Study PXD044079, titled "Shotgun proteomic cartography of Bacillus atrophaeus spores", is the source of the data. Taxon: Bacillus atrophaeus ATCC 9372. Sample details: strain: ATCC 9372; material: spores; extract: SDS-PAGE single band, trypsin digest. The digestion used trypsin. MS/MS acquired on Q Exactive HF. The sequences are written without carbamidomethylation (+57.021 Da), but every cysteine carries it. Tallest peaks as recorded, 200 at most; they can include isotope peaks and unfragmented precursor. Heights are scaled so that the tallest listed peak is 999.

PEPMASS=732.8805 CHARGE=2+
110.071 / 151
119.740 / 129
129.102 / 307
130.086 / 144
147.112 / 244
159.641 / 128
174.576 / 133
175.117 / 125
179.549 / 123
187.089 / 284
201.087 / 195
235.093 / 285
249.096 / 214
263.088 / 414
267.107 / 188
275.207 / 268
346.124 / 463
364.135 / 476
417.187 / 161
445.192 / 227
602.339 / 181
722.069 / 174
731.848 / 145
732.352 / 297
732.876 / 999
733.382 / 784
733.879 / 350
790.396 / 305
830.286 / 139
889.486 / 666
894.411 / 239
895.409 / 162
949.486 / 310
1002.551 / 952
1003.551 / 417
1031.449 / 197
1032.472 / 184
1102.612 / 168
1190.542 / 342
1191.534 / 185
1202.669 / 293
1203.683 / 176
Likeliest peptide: MMTVIVEDRDKK 0.99
Modified residues: none
Elemental formula: C61H109N17O20S2
Error: -0.8 ppm
Share of listed intensity explained: 59%
Bond coverage: 6 of 11
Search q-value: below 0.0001
Species: Bacillus atrophaeus
Precursor neutral mass: 1463.746 Da
Marked peaks:
732.88: precursor++
1002.55: y8
733.38: precursor++ iso1
364.14: b3
346.12: b3-H2O
1003.55: y8 iso1
263.09: b2
733.88: precursor++ iso2
1190.54: b10
129.10: y1-H2O
790.40: y6
1202.67: y10
235.09: a2
275.21: y2
147.11: y1
445.19: b4-H2O
130.09: y1-NH3